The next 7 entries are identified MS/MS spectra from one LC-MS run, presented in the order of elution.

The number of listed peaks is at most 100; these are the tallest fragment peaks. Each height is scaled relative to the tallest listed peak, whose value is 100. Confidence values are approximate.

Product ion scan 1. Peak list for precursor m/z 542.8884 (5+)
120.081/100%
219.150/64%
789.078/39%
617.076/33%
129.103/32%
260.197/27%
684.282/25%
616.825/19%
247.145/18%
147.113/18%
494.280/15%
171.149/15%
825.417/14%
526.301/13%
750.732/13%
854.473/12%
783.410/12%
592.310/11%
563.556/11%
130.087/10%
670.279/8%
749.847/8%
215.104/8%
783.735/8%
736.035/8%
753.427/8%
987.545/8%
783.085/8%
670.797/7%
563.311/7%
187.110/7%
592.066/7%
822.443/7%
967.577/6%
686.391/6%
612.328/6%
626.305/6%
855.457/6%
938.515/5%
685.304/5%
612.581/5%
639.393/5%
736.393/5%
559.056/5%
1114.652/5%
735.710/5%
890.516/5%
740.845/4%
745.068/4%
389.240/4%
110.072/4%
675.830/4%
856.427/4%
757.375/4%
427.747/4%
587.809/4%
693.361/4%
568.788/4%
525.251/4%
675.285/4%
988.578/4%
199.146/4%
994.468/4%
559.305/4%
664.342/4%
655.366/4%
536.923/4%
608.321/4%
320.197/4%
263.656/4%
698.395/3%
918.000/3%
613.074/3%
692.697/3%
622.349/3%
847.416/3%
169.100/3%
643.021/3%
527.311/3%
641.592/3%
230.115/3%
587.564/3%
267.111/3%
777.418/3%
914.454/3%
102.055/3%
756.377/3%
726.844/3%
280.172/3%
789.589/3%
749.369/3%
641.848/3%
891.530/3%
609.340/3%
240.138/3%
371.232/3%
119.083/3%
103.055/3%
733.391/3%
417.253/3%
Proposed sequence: FVVDGTEKTNTFKEFLTNIHEIK, secure
Chemical formula: C124H192N30O38 | Protein match: DNA primase DnaG (dnaG, Q6LXR3) | Protein positions: 364-386 | Measured neutral mass: 2709.406 Da
Assignments: 147.113 -> y1, 260.197 -> y2, 389.240 -> y3, 526.301 -> y4, 263.656 -> y4++, 639.393 -> y5, 320.197 -> y5++, 753.427 -> y6, 854.473 -> y7, 427.747 -> y7++, 967.577 -> y8, 1114.652 -> y9, 622.349 -> y10++, 686.391 -> y11++, 918.000 -> y15++, 612.328 -> y15+++, 750.732 -> y19+++, 789.078 -> y20+++, 247.145 -> b2, 855.457 -> b22+++, 129.103 -> y1-H2O, 130.087 -> y1-NH3, 371.232 -> y3-H2O, 736.393 -> y6-NH3, 219.150 -> a2, 171.149 -> internal VV-CO, 187.110 -> internal VD-CO, 199.146 -> internal VV, 215.104 -> internal VD, 267.111 -> internal HE, 102.055 -> imm(E), 110.072 -> imm(H), 120.081 -> imm(F)

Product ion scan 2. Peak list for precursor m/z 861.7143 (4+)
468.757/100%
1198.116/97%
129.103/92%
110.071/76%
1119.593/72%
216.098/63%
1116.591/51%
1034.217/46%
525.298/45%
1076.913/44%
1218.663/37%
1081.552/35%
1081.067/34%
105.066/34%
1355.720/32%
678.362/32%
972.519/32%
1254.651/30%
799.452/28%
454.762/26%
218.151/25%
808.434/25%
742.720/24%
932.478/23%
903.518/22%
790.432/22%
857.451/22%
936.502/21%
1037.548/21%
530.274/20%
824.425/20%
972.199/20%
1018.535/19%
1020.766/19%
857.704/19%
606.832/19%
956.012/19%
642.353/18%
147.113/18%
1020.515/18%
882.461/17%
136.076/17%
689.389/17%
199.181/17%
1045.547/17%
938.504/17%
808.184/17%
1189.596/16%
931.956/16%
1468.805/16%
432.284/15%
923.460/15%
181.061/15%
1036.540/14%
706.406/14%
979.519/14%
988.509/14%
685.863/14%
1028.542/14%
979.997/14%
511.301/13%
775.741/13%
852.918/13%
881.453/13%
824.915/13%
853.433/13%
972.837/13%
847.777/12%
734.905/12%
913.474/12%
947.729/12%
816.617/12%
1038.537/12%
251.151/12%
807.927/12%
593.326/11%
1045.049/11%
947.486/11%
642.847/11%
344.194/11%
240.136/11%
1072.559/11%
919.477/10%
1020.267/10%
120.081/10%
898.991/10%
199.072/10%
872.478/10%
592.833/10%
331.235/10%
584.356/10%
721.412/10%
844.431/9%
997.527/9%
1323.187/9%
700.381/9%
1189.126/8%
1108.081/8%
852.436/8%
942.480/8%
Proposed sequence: SQKWGLVHIYASYNNTILHVTDLTGAETIAK, probable
Chemical formula: C156H243N41O47 | Protein match: Small ribosomal subunit protein uS11 (rps11, Q6LXM9) | Protein positions: 2-32 | Measured neutral mass: 3442.828 Da
Assignments: 147.113 -> y1, 218.151 -> y2, 331.235 -> y3, 432.284 -> y4, 689.389 -> y7, 790.432 -> y8, 903.518 -> y9, 1018.535 -> y10, 1119.593 -> y11, 1218.663 -> y12, 1355.720 -> y13, 678.362 -> y13++, 1468.805 -> y14, 734.905 -> y14++, 898.991 -> y17++, 956.012 -> y18++, 1037.548 -> y19++, 1081.067 -> y20++, 1116.591 -> y21++, 1198.116 -> y22++, 1254.651 -> y23++, 1323.187 -> y24++, 882.461 -> y24+++, 972.199 -> y27+++, 1034.217 -> y28+++, 1076.913 -> y29+++, 216.098 -> b2, 344.194 -> b3, 530.274 -> b4, 700.381 -> b6, 799.452 -> b7, 936.502 -> b8, 468.757 -> b8++, 525.298 -> b9++, 606.832 -> b10++, 642.353 -> b11++, 685.863 -> b12++, 824.425 -> b14++, 881.453 -> b15++, 931.956 -> b16++, 988.509 -> b17++, 1045.049 -> b18++, 742.720 -> b19+++, 775.741 -> b20+++, 847.777 -> b22+++, 1038.537 -> b28+++, 129.103 -> y1-H2O, 1028.542 -> y19-H2O++, 1072.559 -> y20-NH3++, 1108.081 -> y21-NH3++, 1189.126 -> y22-H2O++, 1189.596 -> y22-NH3++, 199.072 -> b2-NH3, 919.477 -> b8-NH3, 923.460 -> b16-NH3++, 979.997 -> b17-NH3++, 1036.540 -> b18-NH3++, 857.451 -> p-NH3++++, 251.151 -> internal HI, 110.071 -> imm(H), 136.076 -> imm(Y), 857.704 -> p-NH3++++ iso1, 1045.547 -> b18++ iso1

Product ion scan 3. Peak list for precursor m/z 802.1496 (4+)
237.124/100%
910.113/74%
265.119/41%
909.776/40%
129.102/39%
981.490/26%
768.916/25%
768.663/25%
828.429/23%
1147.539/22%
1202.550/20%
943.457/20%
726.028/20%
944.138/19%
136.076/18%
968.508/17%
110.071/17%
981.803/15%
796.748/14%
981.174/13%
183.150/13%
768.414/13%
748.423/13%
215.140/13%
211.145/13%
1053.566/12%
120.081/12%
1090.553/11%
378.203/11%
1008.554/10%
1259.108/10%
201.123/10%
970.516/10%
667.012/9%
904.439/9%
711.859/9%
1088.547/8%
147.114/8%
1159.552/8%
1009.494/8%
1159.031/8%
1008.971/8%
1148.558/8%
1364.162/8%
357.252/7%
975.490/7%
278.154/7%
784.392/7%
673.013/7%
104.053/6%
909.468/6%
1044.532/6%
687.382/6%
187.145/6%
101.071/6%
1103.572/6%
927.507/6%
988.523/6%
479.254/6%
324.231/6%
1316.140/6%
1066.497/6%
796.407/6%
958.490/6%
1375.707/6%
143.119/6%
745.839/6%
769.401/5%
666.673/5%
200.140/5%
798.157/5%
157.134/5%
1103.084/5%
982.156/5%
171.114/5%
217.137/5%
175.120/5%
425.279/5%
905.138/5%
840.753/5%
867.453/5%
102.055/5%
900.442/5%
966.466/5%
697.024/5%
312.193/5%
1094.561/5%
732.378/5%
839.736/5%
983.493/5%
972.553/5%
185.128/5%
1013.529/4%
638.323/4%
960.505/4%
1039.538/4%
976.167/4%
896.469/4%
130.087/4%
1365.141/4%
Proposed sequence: TYLTPLISGKDSMFNDFKGFDENNNPIK, secure
Chemical formula: C144H217N35O46S | Protein match: Phosphoribosylformylglycinamidine synthase subunit PurL (purL, Q6M0T9) | Protein positions: 767-794 | Measured neutral mass: 3204.569 Da
Assignments: 147.114 -> y1, 357.252 -> y3, 828.429 -> y7, 943.457 -> y8, 1147.539 -> y10, 638.323 -> y11++, 711.859 -> y12++, 1008.971 -> y17++, 1066.497 -> y18++, 1159.031 -> y20++, 1202.550 -> y21++, 1259.108 -> y22++, 839.736 -> y22+++, 1364.162 -> y24++, 909.776 -> y24+++, 981.174 -> y26+++, 265.119 -> b2, 378.203 -> b3, 479.254 -> b4, 129.102 -> y1-H2O, 130.087 -> y1-NH3, 769.401 -> b14-NH3++, 237.124 -> a2, 312.193 -> internal LTP, 324.231 -> internal PLI, 425.279 -> internal LTPL, 102.055 -> imm(E), 104.053 -> imm(M), 120.081 -> imm(F), 136.076 -> imm(Y), 910.113 -> y24+++ iso1

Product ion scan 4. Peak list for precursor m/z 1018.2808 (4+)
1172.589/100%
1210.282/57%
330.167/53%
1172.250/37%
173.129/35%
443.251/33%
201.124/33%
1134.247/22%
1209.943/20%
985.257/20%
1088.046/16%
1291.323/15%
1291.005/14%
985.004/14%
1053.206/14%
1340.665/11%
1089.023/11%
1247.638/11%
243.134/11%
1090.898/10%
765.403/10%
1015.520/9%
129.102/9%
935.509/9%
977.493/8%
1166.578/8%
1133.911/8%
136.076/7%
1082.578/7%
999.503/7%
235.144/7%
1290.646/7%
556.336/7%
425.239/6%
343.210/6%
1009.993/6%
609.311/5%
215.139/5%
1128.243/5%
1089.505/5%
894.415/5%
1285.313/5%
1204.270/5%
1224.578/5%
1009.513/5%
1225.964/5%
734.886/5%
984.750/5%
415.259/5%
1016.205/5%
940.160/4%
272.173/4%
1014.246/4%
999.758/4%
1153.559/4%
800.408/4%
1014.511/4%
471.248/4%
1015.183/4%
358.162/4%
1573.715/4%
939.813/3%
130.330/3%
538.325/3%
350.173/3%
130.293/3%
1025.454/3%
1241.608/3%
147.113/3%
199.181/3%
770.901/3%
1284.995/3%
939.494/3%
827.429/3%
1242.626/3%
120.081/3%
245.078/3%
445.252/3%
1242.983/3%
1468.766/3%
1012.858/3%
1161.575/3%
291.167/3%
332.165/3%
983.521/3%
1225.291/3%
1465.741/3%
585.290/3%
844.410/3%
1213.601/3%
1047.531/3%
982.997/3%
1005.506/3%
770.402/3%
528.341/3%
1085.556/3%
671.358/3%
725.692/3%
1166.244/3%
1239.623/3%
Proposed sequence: SLELIDELNINGTVREVPNFYNAKEEFGIGVHEAPR, secure
Chemical formula: C181H281N49O58 | Protein match: Coenzyme F420 hydrogenase subunit alpha (fruA, Q6LXG9) | Protein positions: 303-338 | Measured neutral mass: 4069.094 Da
Assignments: 272.173 -> y2, 343.210 -> y3, 609.311 -> y5, 765.403 -> y7, 935.509 -> y9, 1082.578 -> y10, 1340.665 -> y12, 1468.766 -> y13, 734.886 -> y13++, 770.402 -> y14++, 827.429 -> y15++, 1088.046 -> y19++, 725.692 -> y19+++, 1465.741 -> y26++, 977.493 -> y26+++, 1015.183 -> y27+++, 1053.206 -> y28+++, 1090.898 -> y29+++, 1133.911 -> y30+++, 1172.250 -> y31+++, 1209.943 -> y32+++, 1247.638 -> y33+++, 1290.646 -> y34+++, 201.124 -> b2, 330.167 -> b3, 443.251 -> b4, 556.336 -> b5, 671.358 -> b6, 800.408 -> b7, 425.239 -> b4-H2O, 538.325 -> b5-H2O, 1009.513 -> b9-H2O, 939.494 -> b17-H2O++, 173.129 -> a2, 415.259 -> a4, 528.341 -> a5, 215.139 -> internal LE-CO, 243.134 -> internal LE, 245.078 -> internal DE, 358.162 -> internal IDE, 471.248 -> internal ELID, 120.081 -> imm(F), 136.076 -> imm(Y), 770.901 -> y14++ iso1, 1015.520 -> y27+++ iso1, 1134.247 -> y30+++ iso1, 1172.589 -> y31+++ iso1, 1210.282 -> y32+++ iso1
Probably mixed in: TFTIADYAKLDFDEDSGK, charge 2, m/z 1018.49; its peaks: 147.113 -> y1, 291.167 -> y3, 350.173 -> b3, 1224.578 -> y11, 1239.623 -> b11, 1573.715 -> y14

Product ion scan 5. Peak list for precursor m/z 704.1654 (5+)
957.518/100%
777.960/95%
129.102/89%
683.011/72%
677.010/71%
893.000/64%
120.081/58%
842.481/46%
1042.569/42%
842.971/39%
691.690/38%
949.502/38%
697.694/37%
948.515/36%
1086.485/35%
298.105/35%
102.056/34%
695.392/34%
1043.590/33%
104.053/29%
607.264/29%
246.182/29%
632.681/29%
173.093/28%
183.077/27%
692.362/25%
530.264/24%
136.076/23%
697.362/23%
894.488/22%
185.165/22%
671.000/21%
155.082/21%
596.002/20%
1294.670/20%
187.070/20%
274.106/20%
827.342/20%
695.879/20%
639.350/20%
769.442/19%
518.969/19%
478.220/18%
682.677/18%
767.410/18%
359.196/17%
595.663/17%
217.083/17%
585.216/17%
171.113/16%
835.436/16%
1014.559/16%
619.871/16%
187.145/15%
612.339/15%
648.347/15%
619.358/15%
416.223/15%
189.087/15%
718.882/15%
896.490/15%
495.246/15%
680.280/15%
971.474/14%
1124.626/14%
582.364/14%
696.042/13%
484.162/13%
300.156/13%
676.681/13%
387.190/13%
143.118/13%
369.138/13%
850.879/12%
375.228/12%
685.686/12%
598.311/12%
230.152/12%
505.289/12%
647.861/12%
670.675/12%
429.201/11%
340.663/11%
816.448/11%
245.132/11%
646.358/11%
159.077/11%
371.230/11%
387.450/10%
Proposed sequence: EADADTIEKMLSEGIETEFGILNKEHIKEVK, probable
Chemical formula: C153H250N38O54S | Protein match: Valine--tRNA ligase (valS, Q6LZP0) | Protein positions: 830-860 | Measured neutral mass: 3515.791 Da
Assignments: 246.182 -> y2, 375.228 -> y3, 1124.626 -> y9, 619.358 -> y10++, 777.960 -> y13++, 518.969 -> y13+++, 842.481 -> y14++, 893.000 -> y15++, 595.663 -> y15+++, 957.518 -> y16++, 1042.569 -> y18++, 695.392 -> y18+++, 767.410 -> y20+++, 129.102 -> y1-H2O, 769.442 -> y13-NH3++, 948.515 -> y16-H2O++, 183.077 -> b2-H2O, 298.105 -> b3-H2O, 369.138 -> b4-H2O, 484.162 -> b5-H2O, 585.216 -> b6-H2O, 827.342 -> b8-H2O, 478.220 -> b9-H2O++, 1086.485 -> b10-H2O, 102.056 -> a1, 173.093 -> a2, 143.118 -> internal GI-CO, 159.077 -> internal AD-CO, 171.113 -> internal GI, 187.070 -> internal AD, 189.087 -> internal DT-CO, 217.083 -> internal DT, 245.132 -> internal ML, 274.106 -> internal SEG, 300.156 -> internal EGI, 371.230 -> internal IEK, 387.190 -> internal LSEG, 429.201 -> internal EGIE, 104.053 -> imm(M), 120.081 -> imm(F), 596.002 -> y15+++ iso1

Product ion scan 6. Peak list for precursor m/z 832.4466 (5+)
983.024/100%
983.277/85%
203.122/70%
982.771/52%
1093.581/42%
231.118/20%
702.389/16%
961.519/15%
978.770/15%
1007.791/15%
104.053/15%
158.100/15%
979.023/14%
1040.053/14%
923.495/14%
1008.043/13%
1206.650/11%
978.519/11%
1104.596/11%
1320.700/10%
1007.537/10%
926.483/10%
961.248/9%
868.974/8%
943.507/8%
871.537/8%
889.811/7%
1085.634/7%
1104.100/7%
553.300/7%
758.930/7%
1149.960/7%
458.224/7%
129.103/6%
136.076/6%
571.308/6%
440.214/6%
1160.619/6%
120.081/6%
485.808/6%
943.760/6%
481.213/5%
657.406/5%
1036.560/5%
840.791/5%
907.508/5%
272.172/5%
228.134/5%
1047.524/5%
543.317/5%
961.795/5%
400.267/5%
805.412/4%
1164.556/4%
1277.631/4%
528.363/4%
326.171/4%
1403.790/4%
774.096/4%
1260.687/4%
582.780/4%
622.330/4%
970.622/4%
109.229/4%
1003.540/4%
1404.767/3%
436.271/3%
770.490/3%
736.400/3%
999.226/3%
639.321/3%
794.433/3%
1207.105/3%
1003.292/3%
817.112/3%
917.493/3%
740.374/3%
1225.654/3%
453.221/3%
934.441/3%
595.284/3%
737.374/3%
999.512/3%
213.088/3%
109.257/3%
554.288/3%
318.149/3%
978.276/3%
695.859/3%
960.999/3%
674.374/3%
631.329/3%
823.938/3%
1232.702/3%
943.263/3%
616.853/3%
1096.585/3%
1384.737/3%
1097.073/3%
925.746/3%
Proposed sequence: MVSAANHPNIELITFAEIKNIDGYIGNFDVTLEKKPR, secure
Chemical formula: C187H297N49O56S | Protein match: H(2)/formate:CoB-CoM heterodisulfide,ferredoxin reductase subunit A (hdrA, Q6LWL2) | Protein positions: 203-239 | Measured neutral mass: 4157.197 Da
Assignments: 272.172 -> y2, 400.267 -> y3, 528.363 -> y4, 657.406 -> y5, 770.490 -> y6, 871.537 -> y7, 436.271 -> y7++, 485.808 -> y8++, 1085.634 -> y9, 543.317 -> y9++, 1232.702 -> y10, 616.853 -> y10++, 702.389 -> y12++, 758.930 -> y13++, 868.974 -> y15++, 926.483 -> y16++, 983.024 -> y17++, 1040.053 -> y18++, 1104.100 -> y19++, 736.400 -> y19+++, 774.096 -> y20+++, 817.112 -> y21+++, 1260.687 -> y22++, 840.791 -> y22+++, 889.811 -> y23+++, 1384.737 -> y24++, 923.495 -> y24+++, 1149.960 -> y30+++, 231.118 -> b2, 318.149 -> b3, 1164.556 -> b11, 582.780 -> b11++, 1277.631 -> b12, 639.321 -> b12++, 695.859 -> b13++, 917.493 -> y16-H2O++, 737.374 -> b14-H2O++, 203.122 -> a2, 228.134 -> internal NI, 104.053 -> imm(M), 120.081 -> imm(F), 136.076 -> imm(Y), 1104.596 -> y19++ iso1

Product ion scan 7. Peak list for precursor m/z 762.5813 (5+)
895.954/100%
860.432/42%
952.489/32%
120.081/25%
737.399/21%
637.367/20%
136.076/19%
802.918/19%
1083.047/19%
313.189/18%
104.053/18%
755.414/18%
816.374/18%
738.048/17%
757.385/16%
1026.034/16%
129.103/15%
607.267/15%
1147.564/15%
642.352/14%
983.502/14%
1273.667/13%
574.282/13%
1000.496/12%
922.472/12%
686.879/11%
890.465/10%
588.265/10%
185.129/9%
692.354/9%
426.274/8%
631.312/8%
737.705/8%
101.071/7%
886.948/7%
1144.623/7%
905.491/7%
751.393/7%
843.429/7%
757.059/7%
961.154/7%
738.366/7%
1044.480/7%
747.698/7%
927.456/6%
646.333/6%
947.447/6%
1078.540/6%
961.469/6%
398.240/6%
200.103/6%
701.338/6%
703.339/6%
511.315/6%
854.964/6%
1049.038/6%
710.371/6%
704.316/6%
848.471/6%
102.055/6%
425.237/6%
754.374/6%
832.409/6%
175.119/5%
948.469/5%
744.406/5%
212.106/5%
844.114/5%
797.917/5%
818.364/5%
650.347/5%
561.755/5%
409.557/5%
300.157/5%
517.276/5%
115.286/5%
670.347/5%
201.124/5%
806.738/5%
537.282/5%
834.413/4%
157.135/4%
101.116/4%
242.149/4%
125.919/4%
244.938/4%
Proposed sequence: RGMENLDLDPSLDDIHMVIESELIKELGEDVAGR, probable
Chemical formula: C161H266N44O58S2 | Protein match: Argininosuccinate lyase (argH, O74026) | Protein positions: 69-102 | Measured neutral mass: 3807.870 Da
Assignments: 175.119 -> y1, 517.276 -> y5, 703.339 -> y7, 537.282 -> y10++, 922.472 -> y25+++, 588.265 -> b5, 701.338 -> b6, 816.374 -> b7, 1044.480 -> b9, 1147.564 -> b20++, 927.456 -> y9-H2O, 102.055 -> imm(E), 104.053 -> imm(M)

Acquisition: Species listed for the study: Nitratidesulfovibrio vulgaris str. Hildenborough and Methanococcus maripaludis S2. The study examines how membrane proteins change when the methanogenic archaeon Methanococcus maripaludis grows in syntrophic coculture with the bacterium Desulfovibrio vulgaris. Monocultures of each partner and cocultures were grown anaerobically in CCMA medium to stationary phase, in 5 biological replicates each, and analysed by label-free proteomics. Digestion protease: trypsin. Instrument and fragmentation method: Orbitrap Exploris 480, HCD.